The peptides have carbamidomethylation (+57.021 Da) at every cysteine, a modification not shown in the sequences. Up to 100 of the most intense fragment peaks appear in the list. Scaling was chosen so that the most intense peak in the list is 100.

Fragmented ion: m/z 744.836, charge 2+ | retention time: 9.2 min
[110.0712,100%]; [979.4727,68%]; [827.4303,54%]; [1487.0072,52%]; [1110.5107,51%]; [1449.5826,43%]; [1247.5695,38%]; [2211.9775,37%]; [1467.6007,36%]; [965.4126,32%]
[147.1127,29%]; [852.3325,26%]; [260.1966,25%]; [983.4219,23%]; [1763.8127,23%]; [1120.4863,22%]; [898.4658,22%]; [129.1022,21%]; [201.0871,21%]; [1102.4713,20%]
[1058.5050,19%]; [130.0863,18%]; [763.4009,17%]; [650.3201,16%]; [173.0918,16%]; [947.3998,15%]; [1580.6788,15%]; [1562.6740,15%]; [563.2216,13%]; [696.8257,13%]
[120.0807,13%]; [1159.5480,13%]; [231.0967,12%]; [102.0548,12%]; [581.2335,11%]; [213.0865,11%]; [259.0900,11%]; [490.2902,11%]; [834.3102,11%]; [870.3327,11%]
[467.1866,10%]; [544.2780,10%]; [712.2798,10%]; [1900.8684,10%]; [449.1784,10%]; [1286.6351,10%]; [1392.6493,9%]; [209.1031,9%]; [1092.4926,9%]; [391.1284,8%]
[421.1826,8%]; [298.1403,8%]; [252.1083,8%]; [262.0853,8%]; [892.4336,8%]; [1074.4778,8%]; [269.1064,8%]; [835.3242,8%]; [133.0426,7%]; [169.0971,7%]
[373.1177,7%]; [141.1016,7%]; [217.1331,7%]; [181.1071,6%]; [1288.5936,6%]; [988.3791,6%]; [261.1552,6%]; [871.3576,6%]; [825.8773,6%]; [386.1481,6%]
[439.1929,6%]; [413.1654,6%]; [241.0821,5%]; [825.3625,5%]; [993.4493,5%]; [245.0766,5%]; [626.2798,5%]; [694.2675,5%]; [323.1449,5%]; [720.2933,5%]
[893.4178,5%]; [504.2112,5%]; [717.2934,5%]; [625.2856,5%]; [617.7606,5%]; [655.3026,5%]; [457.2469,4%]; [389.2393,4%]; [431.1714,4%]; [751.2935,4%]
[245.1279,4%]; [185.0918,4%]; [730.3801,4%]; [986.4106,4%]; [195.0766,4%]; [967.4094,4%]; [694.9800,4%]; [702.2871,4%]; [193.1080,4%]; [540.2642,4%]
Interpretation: AEETCAPSVSYFK (0.99)
PTMs: only the fixed ones; Formula: C65H97N15O23S; Share of listed intensity explained: 20%; Bonds covered: 9 of 12; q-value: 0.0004; Neutral mass: 1487.657 Da; Stretches of unproven order: A1-E2, S8-V9, Y11-F12
Peak annotations: {"Imm-E": 102.05, "Imm-F": 120.08, "y1-H2O": 129.10, "y1-NH3": 130.09, "Imm-C(cam)": 133.04, "y1": 147.11, "a2": 173.09, "b2": 201.09, "b4-H2O": 413.17, "b4": 431.17, "y3": 457.25, "y4": 544.28, "y6": 730.38, "y7": 827.43, "y8": 898.47, "y9": 1058.51, "y10": 1159.55, "y11": 1288.59}
Likely co-fragmented peptide: EEAHNMGTIHMSEICTELK, charge 3, m/z 744.00; its peaks: y2 260.20, y3 389.24, b4 467.19, y4 490.29, b5 581.23, y5 650.32, y6 763.40, y8 979.47, b9 983.42, b10 1120.49, b13 1467.60, b14 1580.68, y15 1763.81, y16 1900.87

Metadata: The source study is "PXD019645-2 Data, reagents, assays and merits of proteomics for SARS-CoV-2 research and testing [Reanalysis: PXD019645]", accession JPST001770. The study provides deep-scale proteomes of cell lines used in SARS-CoV-2 research (Calu-3, Caco-2, ACE2-transfected A549 and Vero E6) and follows proteome changes in Vero E6 cells on viral infection. It also builds spectral libraries for DIA and PRM assays of SARS-CoV-2 proteins. Cleaved with trypsin. Note that the instrument was Orbitrap Fusion Lumos.